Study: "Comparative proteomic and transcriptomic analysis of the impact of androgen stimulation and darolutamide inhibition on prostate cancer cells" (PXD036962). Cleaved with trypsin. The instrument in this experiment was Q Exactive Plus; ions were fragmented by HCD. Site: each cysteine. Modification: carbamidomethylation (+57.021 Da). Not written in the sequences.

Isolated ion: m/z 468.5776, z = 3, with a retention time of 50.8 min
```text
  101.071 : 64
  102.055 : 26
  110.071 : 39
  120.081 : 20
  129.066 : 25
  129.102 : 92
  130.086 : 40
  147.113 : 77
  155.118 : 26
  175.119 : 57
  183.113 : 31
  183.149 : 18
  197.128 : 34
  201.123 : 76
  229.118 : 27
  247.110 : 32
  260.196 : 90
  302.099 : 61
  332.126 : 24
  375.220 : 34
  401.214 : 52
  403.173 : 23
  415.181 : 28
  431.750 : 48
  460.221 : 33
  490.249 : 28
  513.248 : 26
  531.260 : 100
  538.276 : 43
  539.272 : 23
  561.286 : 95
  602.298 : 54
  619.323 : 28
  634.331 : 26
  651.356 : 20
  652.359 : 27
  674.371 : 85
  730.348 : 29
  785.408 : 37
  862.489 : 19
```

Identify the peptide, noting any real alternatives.
1) KAMEAAQLADDLK: confident

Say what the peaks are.
531.260: b5 | 561.286: y5 | 129.102: y1-H2O | 260.196: y2 | 674.371: y6 | 147.113: y1 | 201.123: internal DL-CO | 101.071: Imm-Q | 302.099: internal ADD | 602.298: b6 | 130.086: y1-NH3 | 785.408: y7-NH3 | 375.220: y3 | 460.221: b4 | 183.113: b2-NH3 | 730.348: b7 | 490.249: y4 | 415.181: internal LADD | 229.118: internal DL | 513.248: b5-H2O | 102.055: Imm-E | 332.126: internal AME

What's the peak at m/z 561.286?
m/z 561.286 is assigned as y5, that is, the last 5 residues (ADDLK), charge 1+.